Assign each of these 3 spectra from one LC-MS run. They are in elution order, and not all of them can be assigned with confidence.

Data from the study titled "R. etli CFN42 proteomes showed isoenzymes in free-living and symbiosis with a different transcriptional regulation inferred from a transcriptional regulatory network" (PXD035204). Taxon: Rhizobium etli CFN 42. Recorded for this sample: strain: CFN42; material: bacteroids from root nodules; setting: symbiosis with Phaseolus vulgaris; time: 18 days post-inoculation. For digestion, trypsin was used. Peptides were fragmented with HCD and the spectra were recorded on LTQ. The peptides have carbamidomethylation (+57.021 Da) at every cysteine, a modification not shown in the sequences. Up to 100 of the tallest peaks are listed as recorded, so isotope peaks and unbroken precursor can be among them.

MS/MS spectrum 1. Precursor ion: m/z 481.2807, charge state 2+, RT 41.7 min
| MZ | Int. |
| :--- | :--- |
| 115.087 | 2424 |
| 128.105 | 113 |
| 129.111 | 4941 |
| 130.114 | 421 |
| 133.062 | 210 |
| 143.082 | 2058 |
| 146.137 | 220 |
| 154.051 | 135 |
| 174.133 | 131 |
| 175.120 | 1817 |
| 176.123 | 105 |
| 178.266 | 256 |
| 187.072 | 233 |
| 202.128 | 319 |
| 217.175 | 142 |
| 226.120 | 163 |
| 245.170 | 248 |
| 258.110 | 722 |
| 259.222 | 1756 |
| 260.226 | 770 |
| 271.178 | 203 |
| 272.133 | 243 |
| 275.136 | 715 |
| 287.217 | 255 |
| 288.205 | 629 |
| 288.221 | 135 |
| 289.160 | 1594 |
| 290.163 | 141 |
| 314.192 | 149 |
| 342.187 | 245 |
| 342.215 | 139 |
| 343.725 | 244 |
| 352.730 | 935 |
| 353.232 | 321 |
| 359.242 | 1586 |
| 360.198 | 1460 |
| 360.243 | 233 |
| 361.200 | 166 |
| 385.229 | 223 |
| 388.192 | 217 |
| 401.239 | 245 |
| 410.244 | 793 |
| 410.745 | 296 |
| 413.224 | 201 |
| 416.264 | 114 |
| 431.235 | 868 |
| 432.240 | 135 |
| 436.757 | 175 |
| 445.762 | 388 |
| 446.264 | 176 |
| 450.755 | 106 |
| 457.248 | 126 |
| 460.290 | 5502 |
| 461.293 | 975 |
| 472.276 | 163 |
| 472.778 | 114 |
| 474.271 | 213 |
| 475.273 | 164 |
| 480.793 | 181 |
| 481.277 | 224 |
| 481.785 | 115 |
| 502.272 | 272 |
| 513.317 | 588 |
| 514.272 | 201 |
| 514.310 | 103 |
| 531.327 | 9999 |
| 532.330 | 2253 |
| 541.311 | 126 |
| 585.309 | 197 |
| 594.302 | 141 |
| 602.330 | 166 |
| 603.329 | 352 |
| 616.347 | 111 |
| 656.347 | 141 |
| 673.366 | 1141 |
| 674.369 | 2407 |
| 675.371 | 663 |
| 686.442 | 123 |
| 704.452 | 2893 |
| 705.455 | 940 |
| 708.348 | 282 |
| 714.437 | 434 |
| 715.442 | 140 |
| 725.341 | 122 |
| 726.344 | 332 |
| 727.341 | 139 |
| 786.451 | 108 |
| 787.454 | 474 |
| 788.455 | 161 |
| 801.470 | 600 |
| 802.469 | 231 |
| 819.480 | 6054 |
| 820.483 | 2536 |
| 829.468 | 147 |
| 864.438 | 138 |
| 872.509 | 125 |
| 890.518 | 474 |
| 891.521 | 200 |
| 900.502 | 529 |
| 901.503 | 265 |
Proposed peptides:
1) IVM[Oxidation]AASVVR: 0.30
Fragment assignments: 175.120 [y1]; 176.123 [y1 isotope]; 342.187 [b3-18]; 360.198 [b3]; 361.200 [b3 isotope]; 413.224 [b4-18]; 431.235 [b4]; 432.240 [b4 isotope]; 460.290 [y4]; 461.293 [y4 isotope]; 472.276 [parent-18^2]; 472.778 [parent-18^2 isotope]; 502.272 [b5]; 513.317 [y5-18]; 531.327 [y5]; 532.330 [y5 isotope]

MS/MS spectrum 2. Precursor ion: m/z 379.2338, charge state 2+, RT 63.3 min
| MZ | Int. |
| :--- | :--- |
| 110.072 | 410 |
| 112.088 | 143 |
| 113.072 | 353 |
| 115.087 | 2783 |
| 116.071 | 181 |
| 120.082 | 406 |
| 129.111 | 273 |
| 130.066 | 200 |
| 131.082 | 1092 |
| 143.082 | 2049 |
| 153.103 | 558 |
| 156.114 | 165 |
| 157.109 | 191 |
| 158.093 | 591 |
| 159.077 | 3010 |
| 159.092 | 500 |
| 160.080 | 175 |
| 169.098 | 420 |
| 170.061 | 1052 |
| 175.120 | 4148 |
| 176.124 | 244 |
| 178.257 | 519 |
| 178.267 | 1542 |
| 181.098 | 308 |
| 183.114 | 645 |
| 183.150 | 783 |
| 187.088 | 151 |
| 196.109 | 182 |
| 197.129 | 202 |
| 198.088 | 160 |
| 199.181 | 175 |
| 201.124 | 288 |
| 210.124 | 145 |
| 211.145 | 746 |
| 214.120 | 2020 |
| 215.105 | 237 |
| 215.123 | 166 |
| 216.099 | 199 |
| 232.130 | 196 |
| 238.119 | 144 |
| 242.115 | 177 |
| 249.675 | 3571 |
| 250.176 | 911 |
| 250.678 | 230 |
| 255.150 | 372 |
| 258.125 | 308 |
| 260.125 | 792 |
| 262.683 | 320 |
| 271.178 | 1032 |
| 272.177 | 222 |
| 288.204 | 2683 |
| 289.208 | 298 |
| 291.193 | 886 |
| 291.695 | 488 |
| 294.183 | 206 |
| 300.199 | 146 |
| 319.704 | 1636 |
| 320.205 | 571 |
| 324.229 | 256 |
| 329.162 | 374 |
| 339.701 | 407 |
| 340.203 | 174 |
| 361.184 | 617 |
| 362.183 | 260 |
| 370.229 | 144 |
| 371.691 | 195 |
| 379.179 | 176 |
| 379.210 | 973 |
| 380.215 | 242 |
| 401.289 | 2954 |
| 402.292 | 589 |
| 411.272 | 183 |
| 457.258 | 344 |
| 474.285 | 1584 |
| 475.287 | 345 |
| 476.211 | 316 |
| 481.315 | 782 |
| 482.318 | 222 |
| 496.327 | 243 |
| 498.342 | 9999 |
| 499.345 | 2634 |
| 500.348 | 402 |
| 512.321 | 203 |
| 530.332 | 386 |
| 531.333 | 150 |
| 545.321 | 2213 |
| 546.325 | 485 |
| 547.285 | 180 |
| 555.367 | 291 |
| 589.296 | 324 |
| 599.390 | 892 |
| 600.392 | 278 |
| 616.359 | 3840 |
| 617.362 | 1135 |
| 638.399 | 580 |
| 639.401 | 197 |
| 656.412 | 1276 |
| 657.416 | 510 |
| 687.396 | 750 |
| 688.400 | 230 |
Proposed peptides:
1) TASPLLR: 0.85
PTMs: none
Fragment assignments: 112.088 [immonium R-17]; 131.082 [int(AS-28)]; 157.109 [y1-18]; 158.093 [y1-17]; 159.077 [int(AS)]; 160.080 [int(AS) isotope]; 175.120 [y1]; 176.124 [y1 isotope]; 183.150 [int(PL-28)]; 211.145 [int(PL)]; 232.130 [a3]; 242.115 [b3-18]; 249.675 [y4^2]; 250.176 [y4^2 isotope]; 250.678 [y4^2 2nd isotope]; 260.125 [b3]; 271.178 [y2-17]; 288.204 [y2]; 289.208 [y2 isotope]; 319.704 [y6-18^2]; 320.205 [y6-18^2 isotope]; 324.229 [int(PLL)]; 370.229 [parent-18^2]; 401.289 [y3]; 402.292 [y3 isotope]; 481.315 [y4-17]; 482.318 [y4-17 isotope]; 498.342 [y4]; 499.345 [y4 isotope]; 500.348 [y4 2nd isotope]; 638.399 [y6-18]; 639.401 [y6-18 isotope]; 656.412 [y6]; 657.416 [y6 isotope]

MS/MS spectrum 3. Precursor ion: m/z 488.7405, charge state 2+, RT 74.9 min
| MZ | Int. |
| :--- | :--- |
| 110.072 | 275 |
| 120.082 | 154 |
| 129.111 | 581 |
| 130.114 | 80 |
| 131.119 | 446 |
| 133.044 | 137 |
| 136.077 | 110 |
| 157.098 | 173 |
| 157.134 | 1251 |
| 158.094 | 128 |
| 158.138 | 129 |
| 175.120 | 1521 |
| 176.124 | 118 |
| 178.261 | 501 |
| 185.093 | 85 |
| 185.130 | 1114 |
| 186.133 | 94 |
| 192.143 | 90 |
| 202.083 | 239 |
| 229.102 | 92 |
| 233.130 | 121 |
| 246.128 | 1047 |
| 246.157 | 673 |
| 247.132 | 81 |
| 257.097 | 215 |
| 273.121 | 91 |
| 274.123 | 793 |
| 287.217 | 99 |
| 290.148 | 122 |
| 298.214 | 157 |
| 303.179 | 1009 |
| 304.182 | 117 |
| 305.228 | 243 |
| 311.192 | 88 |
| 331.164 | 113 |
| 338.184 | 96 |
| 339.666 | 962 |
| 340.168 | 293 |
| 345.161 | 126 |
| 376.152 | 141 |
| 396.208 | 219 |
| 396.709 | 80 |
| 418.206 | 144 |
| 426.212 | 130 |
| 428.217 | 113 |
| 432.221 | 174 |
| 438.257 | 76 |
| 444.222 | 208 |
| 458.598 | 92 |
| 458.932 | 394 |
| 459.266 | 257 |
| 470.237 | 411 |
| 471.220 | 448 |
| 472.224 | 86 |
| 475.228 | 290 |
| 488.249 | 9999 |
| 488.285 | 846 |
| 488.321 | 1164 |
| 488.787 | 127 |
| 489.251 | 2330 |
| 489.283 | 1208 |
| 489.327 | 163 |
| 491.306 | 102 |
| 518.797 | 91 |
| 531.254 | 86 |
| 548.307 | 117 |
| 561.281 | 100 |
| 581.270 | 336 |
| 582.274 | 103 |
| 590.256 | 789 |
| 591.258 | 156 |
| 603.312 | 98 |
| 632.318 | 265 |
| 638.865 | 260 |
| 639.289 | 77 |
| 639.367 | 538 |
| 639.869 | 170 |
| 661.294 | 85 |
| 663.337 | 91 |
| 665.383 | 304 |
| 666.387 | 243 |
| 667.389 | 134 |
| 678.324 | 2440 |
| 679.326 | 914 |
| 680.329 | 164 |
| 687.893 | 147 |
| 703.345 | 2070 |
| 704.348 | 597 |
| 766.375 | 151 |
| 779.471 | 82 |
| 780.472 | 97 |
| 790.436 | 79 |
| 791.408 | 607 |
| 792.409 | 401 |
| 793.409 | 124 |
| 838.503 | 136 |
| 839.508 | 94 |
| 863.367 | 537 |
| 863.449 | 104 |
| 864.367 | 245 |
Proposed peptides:
1) CLAAEWAR: 0.80
Fragment assignments: 133.044 [a1]; 158.094 [y1-17]; 175.120 [y1]; 176.124 [y1 isotope]; 246.128 [a2]; 246.157 [y2]; 247.132 [a2 isotope]; 274.123 [b2]; 345.161 [b3]; 561.281 [y4]; 632.318 [y5]